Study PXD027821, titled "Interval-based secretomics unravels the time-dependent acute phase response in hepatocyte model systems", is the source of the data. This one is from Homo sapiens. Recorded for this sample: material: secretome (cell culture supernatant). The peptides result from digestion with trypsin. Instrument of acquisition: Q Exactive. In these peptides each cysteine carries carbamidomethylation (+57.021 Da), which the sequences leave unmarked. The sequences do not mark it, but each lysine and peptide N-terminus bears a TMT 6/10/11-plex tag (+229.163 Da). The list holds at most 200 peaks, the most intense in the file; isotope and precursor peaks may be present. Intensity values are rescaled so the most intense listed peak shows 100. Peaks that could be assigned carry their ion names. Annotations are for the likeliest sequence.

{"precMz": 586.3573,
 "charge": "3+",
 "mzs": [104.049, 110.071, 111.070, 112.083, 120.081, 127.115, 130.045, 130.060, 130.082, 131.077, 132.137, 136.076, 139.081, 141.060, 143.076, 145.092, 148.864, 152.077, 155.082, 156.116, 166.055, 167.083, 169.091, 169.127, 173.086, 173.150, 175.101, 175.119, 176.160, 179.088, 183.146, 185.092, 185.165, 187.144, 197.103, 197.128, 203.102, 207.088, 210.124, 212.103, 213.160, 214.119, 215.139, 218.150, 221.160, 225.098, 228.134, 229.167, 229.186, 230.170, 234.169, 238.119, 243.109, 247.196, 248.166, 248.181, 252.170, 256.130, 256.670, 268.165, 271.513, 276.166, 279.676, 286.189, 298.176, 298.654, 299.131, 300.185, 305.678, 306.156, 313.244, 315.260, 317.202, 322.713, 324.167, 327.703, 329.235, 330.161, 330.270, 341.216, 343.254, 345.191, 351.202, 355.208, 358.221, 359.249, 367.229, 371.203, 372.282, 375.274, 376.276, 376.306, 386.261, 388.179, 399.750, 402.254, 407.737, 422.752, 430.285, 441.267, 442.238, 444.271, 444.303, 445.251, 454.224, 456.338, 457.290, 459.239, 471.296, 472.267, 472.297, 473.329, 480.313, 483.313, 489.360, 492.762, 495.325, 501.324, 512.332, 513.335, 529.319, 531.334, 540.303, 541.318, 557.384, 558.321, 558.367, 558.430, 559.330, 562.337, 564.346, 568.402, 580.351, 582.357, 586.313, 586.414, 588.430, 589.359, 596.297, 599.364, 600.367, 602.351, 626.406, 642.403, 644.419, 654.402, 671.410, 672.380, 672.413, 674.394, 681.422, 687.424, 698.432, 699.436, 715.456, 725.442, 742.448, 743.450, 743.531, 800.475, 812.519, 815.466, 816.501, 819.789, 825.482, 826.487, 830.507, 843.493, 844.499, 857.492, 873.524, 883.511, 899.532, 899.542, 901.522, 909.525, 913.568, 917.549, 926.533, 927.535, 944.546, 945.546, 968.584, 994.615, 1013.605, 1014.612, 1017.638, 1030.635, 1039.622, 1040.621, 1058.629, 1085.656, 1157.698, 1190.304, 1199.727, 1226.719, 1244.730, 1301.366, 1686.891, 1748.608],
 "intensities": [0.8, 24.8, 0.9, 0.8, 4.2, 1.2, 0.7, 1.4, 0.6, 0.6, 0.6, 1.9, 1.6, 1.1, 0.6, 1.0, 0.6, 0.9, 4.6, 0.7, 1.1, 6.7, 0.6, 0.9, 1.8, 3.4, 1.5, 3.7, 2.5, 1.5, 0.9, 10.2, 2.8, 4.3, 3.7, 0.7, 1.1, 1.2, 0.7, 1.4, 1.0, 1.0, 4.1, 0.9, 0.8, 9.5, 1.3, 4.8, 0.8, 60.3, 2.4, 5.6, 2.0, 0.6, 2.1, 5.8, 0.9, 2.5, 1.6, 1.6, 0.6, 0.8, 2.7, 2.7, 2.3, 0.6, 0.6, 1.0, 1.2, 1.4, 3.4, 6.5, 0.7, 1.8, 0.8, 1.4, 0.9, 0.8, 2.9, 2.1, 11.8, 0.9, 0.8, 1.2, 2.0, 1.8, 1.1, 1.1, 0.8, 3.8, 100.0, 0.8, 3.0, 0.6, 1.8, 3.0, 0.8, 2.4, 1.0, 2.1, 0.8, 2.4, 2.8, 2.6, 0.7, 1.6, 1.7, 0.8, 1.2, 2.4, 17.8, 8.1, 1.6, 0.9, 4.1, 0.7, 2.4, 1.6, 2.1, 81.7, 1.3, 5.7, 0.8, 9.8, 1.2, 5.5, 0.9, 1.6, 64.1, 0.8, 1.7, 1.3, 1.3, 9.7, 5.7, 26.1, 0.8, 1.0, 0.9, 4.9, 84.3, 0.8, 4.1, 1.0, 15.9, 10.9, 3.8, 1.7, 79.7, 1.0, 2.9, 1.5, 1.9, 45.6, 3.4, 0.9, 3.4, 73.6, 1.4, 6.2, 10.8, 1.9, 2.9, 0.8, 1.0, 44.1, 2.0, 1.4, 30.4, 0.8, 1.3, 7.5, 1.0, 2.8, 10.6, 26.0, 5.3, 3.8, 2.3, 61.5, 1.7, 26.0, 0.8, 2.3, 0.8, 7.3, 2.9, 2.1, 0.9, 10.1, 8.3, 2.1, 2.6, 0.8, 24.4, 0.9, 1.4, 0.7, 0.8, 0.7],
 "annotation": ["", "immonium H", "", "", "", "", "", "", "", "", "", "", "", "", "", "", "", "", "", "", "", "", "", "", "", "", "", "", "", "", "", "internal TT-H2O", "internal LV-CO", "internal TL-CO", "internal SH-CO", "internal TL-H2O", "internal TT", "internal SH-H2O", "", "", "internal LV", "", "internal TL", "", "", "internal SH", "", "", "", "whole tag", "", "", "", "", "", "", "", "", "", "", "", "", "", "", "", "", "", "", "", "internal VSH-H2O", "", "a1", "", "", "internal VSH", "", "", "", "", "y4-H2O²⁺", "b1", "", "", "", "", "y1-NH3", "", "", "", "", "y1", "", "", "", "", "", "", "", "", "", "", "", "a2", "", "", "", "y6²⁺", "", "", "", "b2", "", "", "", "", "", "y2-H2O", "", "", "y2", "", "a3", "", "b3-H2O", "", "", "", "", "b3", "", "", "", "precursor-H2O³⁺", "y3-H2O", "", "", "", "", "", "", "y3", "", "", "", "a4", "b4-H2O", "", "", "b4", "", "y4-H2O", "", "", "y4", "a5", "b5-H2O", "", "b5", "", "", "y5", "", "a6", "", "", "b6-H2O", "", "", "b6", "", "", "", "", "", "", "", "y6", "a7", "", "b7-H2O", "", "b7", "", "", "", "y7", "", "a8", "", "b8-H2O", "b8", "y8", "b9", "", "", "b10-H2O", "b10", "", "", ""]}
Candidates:
1. LESIATTLVSHK 99%
Mods: only the fixed ones; Theoretical neutral mass: 1756.0500 Da; Taxon: Homo sapiens; Neutral mass: 1756.050 Da